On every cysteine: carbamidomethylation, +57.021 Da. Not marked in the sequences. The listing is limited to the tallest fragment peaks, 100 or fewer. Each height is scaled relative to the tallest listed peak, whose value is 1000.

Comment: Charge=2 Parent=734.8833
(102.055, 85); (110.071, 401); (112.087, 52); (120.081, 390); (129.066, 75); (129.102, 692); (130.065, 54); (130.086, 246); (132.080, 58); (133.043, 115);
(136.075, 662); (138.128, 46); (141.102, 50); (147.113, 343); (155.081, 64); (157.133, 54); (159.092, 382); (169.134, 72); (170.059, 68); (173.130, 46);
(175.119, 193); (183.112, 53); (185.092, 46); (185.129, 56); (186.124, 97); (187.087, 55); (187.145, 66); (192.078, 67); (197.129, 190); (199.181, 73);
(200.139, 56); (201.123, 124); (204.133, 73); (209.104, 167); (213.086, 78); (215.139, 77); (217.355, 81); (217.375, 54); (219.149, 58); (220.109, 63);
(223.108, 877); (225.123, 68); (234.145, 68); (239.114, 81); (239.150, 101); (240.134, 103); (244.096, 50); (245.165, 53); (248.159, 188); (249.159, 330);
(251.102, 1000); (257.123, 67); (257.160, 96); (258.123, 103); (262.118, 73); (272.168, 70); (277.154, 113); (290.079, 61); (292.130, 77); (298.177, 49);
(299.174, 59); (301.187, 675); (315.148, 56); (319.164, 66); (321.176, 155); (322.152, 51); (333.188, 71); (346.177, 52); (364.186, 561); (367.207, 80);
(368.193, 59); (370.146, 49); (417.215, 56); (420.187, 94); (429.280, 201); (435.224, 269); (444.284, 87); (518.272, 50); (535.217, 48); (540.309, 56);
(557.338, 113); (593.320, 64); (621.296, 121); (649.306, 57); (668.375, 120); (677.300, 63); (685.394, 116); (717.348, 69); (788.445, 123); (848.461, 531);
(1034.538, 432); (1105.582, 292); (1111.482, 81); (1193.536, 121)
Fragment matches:
251.10: b2
223.11: a2
129.10: y1-H2O
301.19: y3
136.08: Imm-Y
364.19: b3
848.46: y7
1034.54: y8
159.09: Imm-W
147.11: y1
249.16: internal-YL-CO
1105.58: y9
435.22: b4
130.09: y1-NH3
429.28: y4
621.30: b5
668.38: y6-NH3
685.39: y6
277.15: internal-YL
557.34: y5
258.12: internal-AW
186.12: y2-H2O
257.16: internal-QK
420.19: internal-YQQ
292.13: internal-YQ
204.13: y2
257.12: internal-QQ
155.08: internal-PG
540.31: y5-NH3
417.22: b4-H2O
185.13: internal-LA
157.13: internal-LA-CO
346.18: b3-H2O
Peptide call: SYLAWYQQKPGK - very strong, 99%
Formula: C70H101N17O18
Theoretical neutral mass: 1467.7510 Da
Intensity explained: 63%
Bond coverage: 10 of 11
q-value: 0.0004
Neutral mass: 1467.752 Da
Termini: one end was not made by the enzyme
Stretches of unproven order: S1-Y2

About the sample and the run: The specimen is from Homo sapiens. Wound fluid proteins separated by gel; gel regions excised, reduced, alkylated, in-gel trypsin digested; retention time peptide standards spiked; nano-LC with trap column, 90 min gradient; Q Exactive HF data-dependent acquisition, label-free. The sample: material: wound fluid; clinical group: fingertip amputation wound; treatment: silicone finger cap. The enzyme used for digestion was trypsin. Analysis was carried out on Q Exactive HF.